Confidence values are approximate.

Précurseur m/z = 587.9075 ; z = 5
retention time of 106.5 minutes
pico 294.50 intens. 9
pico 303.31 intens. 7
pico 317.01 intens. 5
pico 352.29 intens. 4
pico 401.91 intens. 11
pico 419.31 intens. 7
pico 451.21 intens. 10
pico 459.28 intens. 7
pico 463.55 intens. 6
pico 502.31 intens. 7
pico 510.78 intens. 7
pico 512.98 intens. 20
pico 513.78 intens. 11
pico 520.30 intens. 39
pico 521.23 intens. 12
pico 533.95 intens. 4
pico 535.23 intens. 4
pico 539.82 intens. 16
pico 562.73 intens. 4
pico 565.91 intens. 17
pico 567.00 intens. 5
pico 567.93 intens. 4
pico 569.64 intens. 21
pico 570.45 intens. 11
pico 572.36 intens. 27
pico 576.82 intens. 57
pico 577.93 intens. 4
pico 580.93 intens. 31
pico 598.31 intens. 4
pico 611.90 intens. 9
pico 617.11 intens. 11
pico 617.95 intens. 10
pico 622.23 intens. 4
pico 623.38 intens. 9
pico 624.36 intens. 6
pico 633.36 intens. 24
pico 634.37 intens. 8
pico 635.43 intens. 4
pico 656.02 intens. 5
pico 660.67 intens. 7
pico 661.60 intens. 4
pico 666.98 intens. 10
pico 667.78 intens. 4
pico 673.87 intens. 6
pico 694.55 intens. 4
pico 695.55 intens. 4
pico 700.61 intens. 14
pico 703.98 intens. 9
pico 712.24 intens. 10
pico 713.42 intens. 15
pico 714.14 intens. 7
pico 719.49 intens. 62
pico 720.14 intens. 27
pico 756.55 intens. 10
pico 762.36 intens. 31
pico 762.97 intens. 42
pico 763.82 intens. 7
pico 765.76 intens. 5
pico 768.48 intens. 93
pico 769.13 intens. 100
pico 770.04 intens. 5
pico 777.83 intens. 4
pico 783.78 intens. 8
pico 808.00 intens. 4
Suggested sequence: [TMTpro]-NTLFGTFHVAHSSSLDDVDHK[TMTpro] [confident]
Elemental formula: C118[13C]14H201N31[15N]4O40
Calculated mass: 2934.5121 Da
Explained intensity: 37%
Bonds covered: 11 of 20
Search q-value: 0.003
Matched peaks:
pico 294.50 intens. 9 [?]
pico 303.31 intens. 7 [?]
pico 317.01 intens. 5 [?]
pico 352.29 intens. 4 [?]
pico 401.91 intens. 11 [y4^2]
pico 419.31 intens. 7 [b1]
pico 451.21 intens. 10 [y1]
pico 459.28 intens. 7 [?]
pico 463.55 intens. 6 [?]
pico 502.31 intens. 7 [b2-H2O]
pico 510.78 intens. 7 [?]
pico 512.98 intens. 20 [?]
pico 513.78 intens. 11 [?]
pico 520.30 intens. 39 [b2]
pico 521.23 intens. 12 [b2 isotope]
pico 533.95 intens. 4 [?]
pico 535.23 intens. 4 [?]
pico 539.82 intens. 16 [b12^3]
pico 562.73 intens. 4 [?]
pico 565.91 intens. 17 [?]
pico 567.00 intens. 5 [?]
pico 567.93 intens. 4 [?]
pico 569.64 intens. 21 [?]
pico 570.45 intens. 11 [?]
pico 572.36 intens. 27 [?]
pico 576.82 intens. 57 [?]
pico 577.93 intens. 4 [?]
pico 580.93 intens. 31 [?]
pico 598.31 intens. 4 [?]
pico 611.90 intens. 9 [b8^2 or y14-H2O^3]
pico 617.11 intens. 11 [?]
pico 617.95 intens. 10 [?]
pico 622.23 intens. 4 [?]
pico 623.38 intens. 9 [?]
pico 624.36 intens. 6 [?]
pico 633.36 intens. 24 [b3]
pico 634.37 intens. 8 [b3 isotope]
pico 635.43 intens. 4 [?]
pico 656.02 intens. 5 [?]
pico 660.67 intens. 7 [?]
pico 661.60 intens. 4 [?]
pico 666.98 intens. 10 [y15^3]
pico 667.78 intens. 4 [?]
pico 673.87 intens. 6 [?]
pico 694.55 intens. 4 [?]
pico 695.55 intens. 4 [?]
pico 700.61 intens. 14 [y16^3]
pico 703.98 intens. 9 [y10^2]
pico 712.24 intens. 10 [b17^3]
pico 713.42 intens. 15 [?]
pico 714.14 intens. 7 [?]
pico 719.49 intens. 62 [y17^3]
pico 720.14 intens. 27 [?]
pico 756.55 intens. 10 [b11-H2O^2]
pico 762.36 intens. 31 [?]
pico 762.97 intens. 42 [?]
pico 763.82 intens. 7 [?]
pico 765.76 intens. 5 [?]
pico 768.48 intens. 93 [y18^3]
pico 769.13 intens. 100 [?]
pico 770.04 intens. 5 [?]
pico 777.83 intens. 4 [?]
pico 783.78 intens. 8 [?]
pico 808.00 intens. 4 [y12^2]

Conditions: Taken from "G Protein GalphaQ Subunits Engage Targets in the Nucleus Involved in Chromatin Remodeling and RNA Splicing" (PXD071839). The material is from Homo sapiens. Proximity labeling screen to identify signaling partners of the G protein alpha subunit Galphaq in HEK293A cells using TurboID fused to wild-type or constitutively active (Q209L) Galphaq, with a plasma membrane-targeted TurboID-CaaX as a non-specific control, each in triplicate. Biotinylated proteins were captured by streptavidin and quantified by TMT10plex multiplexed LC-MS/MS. Sample conditions: strain: HEK293A; material: cells; extract: streptavidin pulldown of biotinylated proteins; multiplexed conditions: Galphaq(Q209L)-TurboID, Galphaq(wild type)-TurboID, TurboID-CaaX control. Cleavage enzyme: trypsin. The instrument was Orbitrap Fusion, and the fragmentation method was CID. Fragments were measured at unit resolution, so match them within 0.5 m/z.